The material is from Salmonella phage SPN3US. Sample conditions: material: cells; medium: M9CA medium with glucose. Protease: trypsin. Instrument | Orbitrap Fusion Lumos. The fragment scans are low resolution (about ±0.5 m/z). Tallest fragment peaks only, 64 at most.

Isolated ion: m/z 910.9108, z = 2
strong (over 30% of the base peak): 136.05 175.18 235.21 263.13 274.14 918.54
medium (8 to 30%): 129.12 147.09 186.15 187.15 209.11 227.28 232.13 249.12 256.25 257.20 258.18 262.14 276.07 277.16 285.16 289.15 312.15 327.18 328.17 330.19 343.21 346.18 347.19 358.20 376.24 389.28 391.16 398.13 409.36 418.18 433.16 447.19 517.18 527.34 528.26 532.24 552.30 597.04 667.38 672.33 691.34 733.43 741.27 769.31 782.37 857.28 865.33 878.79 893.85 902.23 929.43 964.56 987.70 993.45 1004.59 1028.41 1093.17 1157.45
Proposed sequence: VYIC[Carbamidomethyl]QEVM[Oxidation]DDYLEK - high
Modified residues: carbamidomethylation on C4 and oxidation on M8 | Molecular formula: C79H121N17O28S2 | Theoretical neutral mass: 1819.8008 Da | Share of listed intensity explained: 38% | Source protein: Uncharacterized protein (SPN3US_0243, G5DEY6) | Observed mass: 1819.807 Da | Residues whose order the peaks leave open: V1-Y2, C4-Q5
Peak annotations: 263.13 = b2; 235.21 = a2; 136.05 = Y immonium; 147.09 = y1; 129.12 = y1-H2O; 1028.41 = y8; 276.07 = y2; 929.43 = y7; 552.30 = y4; 358.20 = b3-H2O; 1157.45 = y9; 389.28 = y3; 376.24 = b3; 667.38 = y5; 258.18 = y2-H2O; 782.37 = y6